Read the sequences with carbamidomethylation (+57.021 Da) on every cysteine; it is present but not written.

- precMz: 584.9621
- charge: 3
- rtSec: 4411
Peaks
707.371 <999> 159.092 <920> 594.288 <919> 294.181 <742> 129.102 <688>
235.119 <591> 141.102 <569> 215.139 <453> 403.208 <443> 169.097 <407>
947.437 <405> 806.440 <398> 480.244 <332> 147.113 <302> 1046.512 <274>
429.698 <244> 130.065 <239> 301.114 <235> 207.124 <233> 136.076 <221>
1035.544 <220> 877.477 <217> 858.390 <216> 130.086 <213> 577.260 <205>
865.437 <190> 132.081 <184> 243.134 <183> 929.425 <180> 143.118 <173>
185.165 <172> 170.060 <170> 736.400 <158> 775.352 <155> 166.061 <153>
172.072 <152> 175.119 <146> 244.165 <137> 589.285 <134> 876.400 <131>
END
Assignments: y1+ (147.113) | y2+ (294.181) | y4+ (480.244) | y5+ (594.288) | y6+ (707.371) | y7+ (806.440) | y8+ (877.477) | y10+ (1035.544) | b2+ (169.097) | b4+ (403.208) | b5+ (589.285) | b7+ (775.352) | b8+ (876.400) | b9+ (947.437) | b10+ (1046.512) | y1-H2O+ (129.102) | y1-NH3+ (130.086) | y5-NH3+ (577.260) | b8-H2O+ (858.390) | b8-H2O++ (429.698) | b9-H2O+ (929.425) | a2+ (141.102) | NG internal (172.072) | PH-CO internal (207.124) | PH internal (235.119) | NGE internal (301.114) | imm W (159.092)
Putative IDs:
1. PAPHWEGTAVINGEFK (99%)
Chemical formula: C81H117N21O23 | Calculated monoisotopic mass: 1751.8631 Da | Precursor mass error: +0.8 ppm | Intensity explained: 80% | Cleavages seen: 12 of 15 | Protein match: thioredoxin-dependent peroxiredoxin (prdx4, A0A8C4DX98) | Location: 79-94 | Precursor neutral mass: 1751.864 Da

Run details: Organism of origin: Dicentrarchus labrax. Sample conditions: material: liver; time: 85 days of feeding. Proteins were proteolysed with trypsin. The spectra were recorded on Q Exactive.